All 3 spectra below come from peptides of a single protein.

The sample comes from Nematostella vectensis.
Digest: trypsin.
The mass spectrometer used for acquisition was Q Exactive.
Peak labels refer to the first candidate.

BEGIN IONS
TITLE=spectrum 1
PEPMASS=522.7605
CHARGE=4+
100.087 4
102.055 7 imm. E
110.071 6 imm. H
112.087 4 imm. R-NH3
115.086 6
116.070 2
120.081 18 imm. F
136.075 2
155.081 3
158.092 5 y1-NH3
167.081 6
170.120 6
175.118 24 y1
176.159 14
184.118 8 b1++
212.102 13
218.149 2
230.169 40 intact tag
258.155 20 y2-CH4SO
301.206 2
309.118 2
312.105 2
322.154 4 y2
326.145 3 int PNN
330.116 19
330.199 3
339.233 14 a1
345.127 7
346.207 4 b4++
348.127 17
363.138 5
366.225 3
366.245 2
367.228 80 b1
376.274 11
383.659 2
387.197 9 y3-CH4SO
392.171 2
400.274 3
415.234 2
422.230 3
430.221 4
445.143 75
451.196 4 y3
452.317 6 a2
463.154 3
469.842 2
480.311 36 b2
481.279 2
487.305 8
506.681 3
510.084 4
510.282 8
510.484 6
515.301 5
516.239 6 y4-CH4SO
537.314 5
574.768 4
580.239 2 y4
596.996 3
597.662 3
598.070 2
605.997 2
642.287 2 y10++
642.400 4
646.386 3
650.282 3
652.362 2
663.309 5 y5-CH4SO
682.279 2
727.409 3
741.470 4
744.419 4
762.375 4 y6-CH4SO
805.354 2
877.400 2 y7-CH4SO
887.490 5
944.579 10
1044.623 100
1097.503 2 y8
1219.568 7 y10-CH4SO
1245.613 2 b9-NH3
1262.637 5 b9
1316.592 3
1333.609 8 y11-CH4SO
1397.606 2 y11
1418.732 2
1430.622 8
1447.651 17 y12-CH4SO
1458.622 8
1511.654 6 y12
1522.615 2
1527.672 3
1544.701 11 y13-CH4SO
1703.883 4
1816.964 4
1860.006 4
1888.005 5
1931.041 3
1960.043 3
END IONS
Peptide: [+229.1629]-HLPNNADRDVFEEM[+15.9949]R
Probability correct: 99%
Other contenders: none found

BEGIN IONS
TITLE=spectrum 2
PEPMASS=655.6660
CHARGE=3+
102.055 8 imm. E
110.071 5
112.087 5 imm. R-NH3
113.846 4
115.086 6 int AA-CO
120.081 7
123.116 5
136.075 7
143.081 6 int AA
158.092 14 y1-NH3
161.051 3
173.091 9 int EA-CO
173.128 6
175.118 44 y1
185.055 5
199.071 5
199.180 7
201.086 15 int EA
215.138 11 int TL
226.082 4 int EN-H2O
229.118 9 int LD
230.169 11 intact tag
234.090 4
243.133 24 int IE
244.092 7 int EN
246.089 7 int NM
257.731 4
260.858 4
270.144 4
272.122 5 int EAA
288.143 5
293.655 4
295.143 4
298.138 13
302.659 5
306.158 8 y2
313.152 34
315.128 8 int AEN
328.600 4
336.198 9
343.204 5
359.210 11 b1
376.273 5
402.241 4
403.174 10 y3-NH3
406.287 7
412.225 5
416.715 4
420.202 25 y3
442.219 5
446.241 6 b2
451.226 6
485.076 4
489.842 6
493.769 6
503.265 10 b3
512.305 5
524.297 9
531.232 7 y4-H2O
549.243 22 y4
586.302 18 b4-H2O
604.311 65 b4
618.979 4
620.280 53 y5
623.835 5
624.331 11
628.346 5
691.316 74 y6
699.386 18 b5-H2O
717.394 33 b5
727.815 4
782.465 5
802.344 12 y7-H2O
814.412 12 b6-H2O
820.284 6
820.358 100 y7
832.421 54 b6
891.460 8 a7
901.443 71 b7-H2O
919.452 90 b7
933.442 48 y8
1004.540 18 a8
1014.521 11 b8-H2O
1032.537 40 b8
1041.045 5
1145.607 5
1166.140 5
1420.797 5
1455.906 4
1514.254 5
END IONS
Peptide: [+229.1629]-ESGTLDSLIEAAENMR
Probability correct: 99%
Other contenders: none found

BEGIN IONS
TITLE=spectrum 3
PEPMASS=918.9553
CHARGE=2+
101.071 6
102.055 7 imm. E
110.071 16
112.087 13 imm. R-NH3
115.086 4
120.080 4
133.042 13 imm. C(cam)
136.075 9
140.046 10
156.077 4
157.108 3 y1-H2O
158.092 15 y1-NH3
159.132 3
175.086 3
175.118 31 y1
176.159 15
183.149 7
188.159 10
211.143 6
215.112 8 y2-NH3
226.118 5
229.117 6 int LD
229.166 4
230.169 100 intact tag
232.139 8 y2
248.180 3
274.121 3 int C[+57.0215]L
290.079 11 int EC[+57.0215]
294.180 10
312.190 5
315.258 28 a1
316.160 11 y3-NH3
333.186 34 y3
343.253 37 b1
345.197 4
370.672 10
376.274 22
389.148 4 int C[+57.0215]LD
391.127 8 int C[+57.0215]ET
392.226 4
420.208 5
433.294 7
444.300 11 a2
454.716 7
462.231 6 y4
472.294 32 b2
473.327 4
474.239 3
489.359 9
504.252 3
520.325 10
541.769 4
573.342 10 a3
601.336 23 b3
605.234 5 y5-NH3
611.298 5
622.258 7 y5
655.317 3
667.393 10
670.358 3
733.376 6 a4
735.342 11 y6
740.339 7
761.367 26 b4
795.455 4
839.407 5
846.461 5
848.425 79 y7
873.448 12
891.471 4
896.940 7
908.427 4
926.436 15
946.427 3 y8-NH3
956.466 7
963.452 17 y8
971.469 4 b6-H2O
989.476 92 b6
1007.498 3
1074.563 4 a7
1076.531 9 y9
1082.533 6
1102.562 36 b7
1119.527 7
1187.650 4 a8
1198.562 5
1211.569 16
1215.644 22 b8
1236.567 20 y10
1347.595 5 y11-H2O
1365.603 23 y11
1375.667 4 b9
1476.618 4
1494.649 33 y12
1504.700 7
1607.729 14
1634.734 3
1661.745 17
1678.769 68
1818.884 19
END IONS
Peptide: [+229.1629]-LEEC[+57.0215]LDLLC[+57.0215]ETGR
Probability correct: 99%
Other contenders: none found

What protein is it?
Coatomer subunit beta' (NEMVEDRAFT_v1g239070, A7RL77).

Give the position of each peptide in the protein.
LEECLDLLCETGR (737-749), HLPNNADRDVFEEMR (825-839), ESGTLDSLIEAAENMR (843-858).

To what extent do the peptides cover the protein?
Coverage 5% (44/966 residues).